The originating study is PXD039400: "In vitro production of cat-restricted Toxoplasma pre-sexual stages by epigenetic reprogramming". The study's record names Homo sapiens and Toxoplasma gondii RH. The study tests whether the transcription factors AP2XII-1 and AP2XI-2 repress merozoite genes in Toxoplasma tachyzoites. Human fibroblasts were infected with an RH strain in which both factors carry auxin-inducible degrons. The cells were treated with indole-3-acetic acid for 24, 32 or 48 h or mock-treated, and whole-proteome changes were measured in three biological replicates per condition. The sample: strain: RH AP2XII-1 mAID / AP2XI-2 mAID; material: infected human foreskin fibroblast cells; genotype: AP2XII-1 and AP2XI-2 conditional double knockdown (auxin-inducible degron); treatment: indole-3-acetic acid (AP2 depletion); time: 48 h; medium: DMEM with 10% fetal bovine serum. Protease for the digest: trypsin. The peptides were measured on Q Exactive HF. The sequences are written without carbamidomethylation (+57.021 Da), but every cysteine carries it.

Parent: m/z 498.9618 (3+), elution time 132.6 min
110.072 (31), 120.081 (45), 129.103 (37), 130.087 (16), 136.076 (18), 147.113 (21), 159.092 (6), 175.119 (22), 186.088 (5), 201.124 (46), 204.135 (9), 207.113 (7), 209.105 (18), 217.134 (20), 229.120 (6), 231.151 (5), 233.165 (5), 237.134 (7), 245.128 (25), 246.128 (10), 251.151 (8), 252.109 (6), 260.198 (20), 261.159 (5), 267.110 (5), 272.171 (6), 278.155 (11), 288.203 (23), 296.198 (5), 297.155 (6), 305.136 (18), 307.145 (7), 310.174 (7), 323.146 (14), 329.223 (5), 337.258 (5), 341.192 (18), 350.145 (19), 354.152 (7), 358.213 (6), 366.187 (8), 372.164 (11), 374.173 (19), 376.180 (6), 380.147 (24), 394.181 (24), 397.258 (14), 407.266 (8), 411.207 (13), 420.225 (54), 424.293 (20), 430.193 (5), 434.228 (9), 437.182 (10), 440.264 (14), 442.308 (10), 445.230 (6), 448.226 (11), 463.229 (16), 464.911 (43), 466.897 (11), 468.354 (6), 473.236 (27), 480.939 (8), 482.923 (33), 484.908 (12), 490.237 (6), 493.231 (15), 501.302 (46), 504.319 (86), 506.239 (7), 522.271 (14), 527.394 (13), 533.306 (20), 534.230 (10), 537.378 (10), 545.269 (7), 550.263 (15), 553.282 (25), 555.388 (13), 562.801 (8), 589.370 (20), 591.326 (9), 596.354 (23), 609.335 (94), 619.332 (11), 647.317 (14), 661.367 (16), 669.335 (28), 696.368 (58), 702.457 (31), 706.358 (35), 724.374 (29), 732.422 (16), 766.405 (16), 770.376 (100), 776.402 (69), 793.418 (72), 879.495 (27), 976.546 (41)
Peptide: KLLISFPSPDHIK [0.99]
Molecular formula: C71H115N17O18; Calculated mass: 1493.8606 Da; Precursor mass error: +2.0 ppm; Intensity explained: 32%; Source protein: Dense granule protein GRA9 (BN1205_000810, B6KHS2); Observed mass: 1493.864 Da; Stretches of unproven order: K1-I4, P9-D10
Identified fragments: 147.11: y1+; 260.20: y2+; 397.26: y3+; 609.34: y5+; 696.37: y6+; 793.42: y7+; 468.35: b4+; 555.39: b5+; 702.46: b6+; 129.10: y1-H2O+; 130.09: y1-NH3+; 591.33: y5-H2O+; 776.40: y7-NH3+; 337.26: b3-H2O+; 537.38: b5-H2O+; 527.39: a5+; 350.15: internal PDH; 437.18: internal SPDH; 463.23: internal PDHI; 534.23: internal PSPDH; 647.32: internal PSPDHI; 110.07: imm H; 120.08: imm F
Probably mixed in: HANAKPFEVPFLK, 3+, precursor 499.95. Ions: 209.11: b2+; 323.15: b3+; 394.18: b4+; 407.27: y3+; 504.32: y4+; 619.33: b6+; 766.41: b7+; 879.50: y7+; 976.55: y8+